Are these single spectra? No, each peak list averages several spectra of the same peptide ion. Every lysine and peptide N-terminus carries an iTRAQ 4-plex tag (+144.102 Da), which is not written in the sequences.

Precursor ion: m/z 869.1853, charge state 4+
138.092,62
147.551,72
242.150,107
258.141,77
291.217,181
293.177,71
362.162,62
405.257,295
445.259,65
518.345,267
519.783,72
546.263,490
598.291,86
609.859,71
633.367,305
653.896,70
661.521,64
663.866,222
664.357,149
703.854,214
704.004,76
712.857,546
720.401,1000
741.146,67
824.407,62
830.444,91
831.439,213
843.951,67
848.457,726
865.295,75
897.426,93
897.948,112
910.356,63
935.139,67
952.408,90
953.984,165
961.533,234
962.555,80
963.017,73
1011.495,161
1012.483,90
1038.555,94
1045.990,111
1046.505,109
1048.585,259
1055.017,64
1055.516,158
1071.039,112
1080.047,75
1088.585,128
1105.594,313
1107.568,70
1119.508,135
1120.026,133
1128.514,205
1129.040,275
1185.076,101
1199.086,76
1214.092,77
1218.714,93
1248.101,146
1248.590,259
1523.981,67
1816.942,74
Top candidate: TGSSS[+79.9663]PPGGLSKPGSQLDSM[+15.9949]LGSLQSDLNK
Certainty: 60%
Could also be: TGSS[+79.9663]SPPGGLSKPGSQLDSM[+15.9949]LGSLQSDLNK, probability 25%; TGS[+79.9663]SSPPGGLSKPGSQLDSM[+15.9949]LGSLQSDLNK, probability 10%; T[+79.9663]GSSSPPGGLSKPGSQLDSM[+15.9949]LGSLQSDLNK, probability 5%
The peaks do not settle the modification site.
Ion assignments (first sequence): y5 (720.401), y6 (848.457), b12(2+) (712.857), b5-H3PO4 (546.263), y9 (1105.594), y4 (633.367), y2 (405.257), y3 (518.345), y8 (1048.585), b23-NH3(2+) (1248.590), y7 (961.533), b12-H3PO4(2+) (663.866), b12-H2O(2+) (703.854), y6-NH3 (831.439), b20(2+) (1128.514), y1 (291.217), b17(2+) (953.984), b18(2+) (1011.495), b19(2+) M+1 (1055.516), b12-H3PO4(2+) M+1 (664.357), b23-H2O(2+) (1248.101), b20-H2O(2+) (1119.508), b20-NH3(2+) (1120.026), y9-NH3 (1088.585), b19-H2O(2+) (1045.990), b19-NH3(2+) (1046.505), internal QL (242.150), b21(2+) (1185.076), b16(2+) (897.426), y10 (1218.714), y6-H2O (830.444), b9 (952.408), internal PGSQLD (598.291), internal GLS (258.141), y10(2+) (609.859), b19(2+) (1055.017), b15-H2O(2+) (824.407)

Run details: The sample was sourced from Mus musculus. The method of fragmentation was HCD.